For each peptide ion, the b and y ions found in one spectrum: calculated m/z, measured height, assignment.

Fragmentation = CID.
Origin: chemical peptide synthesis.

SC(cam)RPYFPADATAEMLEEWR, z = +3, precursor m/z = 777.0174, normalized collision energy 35
248.070 0.01 (b2) / 251.116 0.01 (b4²⁺) / 310.145 0.02 (y4²⁺) / 332.647 0.01 (b5²⁺)
361.198 0.27 (y2) / 366.687 0.01 (y5²⁺) / 404.171 0.02 (b3) / 406.181 0.01 (b6²⁺)
432.208 0.01 (y6²⁺) / 454.708 0.05 (b7²⁺) / 490.226 0.37 (b8²⁺) / 490.241 0.37 (y3)
501.224 0.02 (b4) / 532.247 0.04 (y8²⁺) / 547.740 0.05 (b9²⁺) / 582.771 0.04 (y9²⁺)
583.258 0.18 (b10²⁺) / 618.290 0.05 (y10²⁺) / 619.283 0.65 (y4) / 633.782 0.11 (b11²⁺)
664.287 0.08 (b5) / 669.301 0.36 (b12²⁺) / 675.803 0.05 (y11²⁺) / 711.322 0.10 (y12²⁺)
732.367 0.42 (y5) / 733.822 0.42 (b13²⁺) / 759.848 0.49 (y13²⁺) / 799.342 0.40 (b14²⁺)
811.356 0.10 (b6) / 833.383 0.02 (y14²⁺) / 855.884 1.00 (b15²⁺) / 863.408 0.24 (y6)
908.408 0.03 (b7) / 914.914 0.02 (y15²⁺) / 963.441 0.03 (y16²⁺) / 979.445 0.05 (b8)
992.451 0.32 (y7) / 1063.488 0.16 (y8) / 1094.472 0.03 (b9) / 1164.535 0.06 (y9)
1165.510 0.07 (b10) / 1235.573 0.02 (y10) / 1266.557 0.02 (b11) / 1337.594 0.02 (b12)
1350.599 0.01 (y11) / 1466.637 0.01 (b13) / 1518.689 0.01 (y13) / 1597.677 0.01 (b14)

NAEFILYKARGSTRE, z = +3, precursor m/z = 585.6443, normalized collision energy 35
186.087 0.04 (b2) / 203.108 0.01 (y3²⁺) / 275.135 0.01 (y5²⁺) / 304.162 0.01 (y2)
315.130 0.07 (b3) / 353.186 0.01 (y6²⁺) / 388.704 0.06 (y7²⁺) / 405.209 0.01 (y3)
452.752 0.06 (y8²⁺) / 462.198 0.03 (b4) / 490.266 0.01 (b8²⁺) / 492.241 0.01 (y4)
525.785 0.01 (b9²⁺) / 534.283 0.11 (y9²⁺) / 549.263 0.02 (y5) / 575.282 0.01 (b5)
590.825 0.10 (y10²⁺) / 603.835 0.01 (b10²⁺) / 632.346 0.01 (b11²⁺) / 647.367 0.29 (y11²⁺)
675.862 0.01 (b12²⁺) / 688.366 0.01 (b6) / 705.364 0.01 (y6) / 720.902 1.00 (y12²⁺)
726.386 0.01 (b13²⁺) / 776.401 0.03 (y7) / 785.423 0.46 (y13²⁺) / 804.436 0.01 (b14²⁺)
820.941 0.07 (y14²⁺) / 851.430 0.01 (b7) / 904.496 0.01 (y8) / 979.525 0.01 (b8)
1050.562 0.01 (b9) / 1067.559 0.01 (y9)

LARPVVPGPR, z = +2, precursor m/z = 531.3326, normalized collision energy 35
175.119 0.01 (y1) / 185.128 0.02 (b2) / 263.161 0.01 (y5²⁺) / 269.179 0.02 (b5²⁺)
272.172 0.01 (y2) / 318.713 0.01 (b6²⁺) / 329.193 0.01 (y3) / 341.230 0.25 (b3)
361.221 0.05 (y7²⁺) / 367.240 0.01 (b7²⁺) / 395.750 0.01 (b8²⁺) / 426.246 0.18 (y4)
438.282 0.01 (b4) / 439.272 0.05 (y8²⁺) / 474.791 0.03 (y9²⁺) / 525.314 0.04 (y5)
537.351 0.03 (b5) / 624.383 0.03 (y6) / 636.419 0.41 (b6) / 721.436 1.00 (y7)
733.472 0.01 (b7) / 790.493 0.10 (b8) / 877.537 0.01 (y8) / 887.546 0.04 (b9)
948.574 0.01 (y9)

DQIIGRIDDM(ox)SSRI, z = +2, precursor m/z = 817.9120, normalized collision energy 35
244.093 0.02 (b2) / 288.203 0.01 (y2) / 357.177 0.04 (b3) / 375.235 0.01 (y3)
398.737 0.01 (b7²⁺) / 420.182 0.01 (y7²⁺) / 456.251 0.01 (b8²⁺) / 462.267 0.02 (y4)
470.261 0.02 (b4) / 476.724 0.01 (y8²⁺) / 513.764 0.01 (b9²⁺) / 527.282 0.02 (b5)
554.774 0.01 (y9²⁺) / 583.285 0.01 (y10²⁺) / 587.282 0.01 (b10²⁺) / 609.302 0.44 (y5)
674.314 0.01 (b12²⁺) / 683.383 0.04 (b6) / 696.369 0.02 (y12²⁺) / 724.329 0.26 (y6)
760.398 1.00 (y13²⁺) / 796.468 0.10 (b7) / 839.356 0.03 (y7) / 911.495 0.61 (b8)
952.440 0.03 (y8) / 1026.521 0.95 (b9) / 1108.542 0.01 (y9) / 1165.563 0.01 (y10)
1173.557 0.01 (b10) / 1260.589 0.01 (b11) / 1278.647 0.01 (y11) / 1347.621 0.01 (b12)
1391.731 0.01 (y12)

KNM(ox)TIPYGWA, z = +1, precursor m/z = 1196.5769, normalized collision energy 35
333.156 0.01 (y3) / 390.181 0.02 (b3) / 491.228 0.01 (b4) / 496.219 0.04 (y4)
593.272 0.82 (y5) / 604.312 0.91 (b5) / 701.365 0.02 (b6) / 706.356 0.12 (y6)
807.404 0.03 (y7) / 864.428 0.27 (b7) / 921.450 0.19 (b8) / 954.439 0.03 (y8)
1068.482 0.11 (y9) / 1107.529 1.00 (b9)

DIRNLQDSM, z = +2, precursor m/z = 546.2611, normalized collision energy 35
229.118 0.08 (b2) / 237.090 0.25 (y2) / 352.117 0.33 (y3) / 385.219 0.28 (b3)
428.220 0.06 (b7²⁺) / 432.206 0.04 (y7²⁺) / 471.736 0.96 (b8²⁺) / 480.176 0.37 (y4)
488.748 0.06 (y8²⁺) / 499.262 0.13 (b4) / 593.260 0.05 (y5) / 612.346 0.44 (b5)
707.303 0.18 (y6) / 740.405 1.00 (b6) / 855.432 0.48 (b7) / 863.404 0.24 (y7)
942.464 0.53 (b8)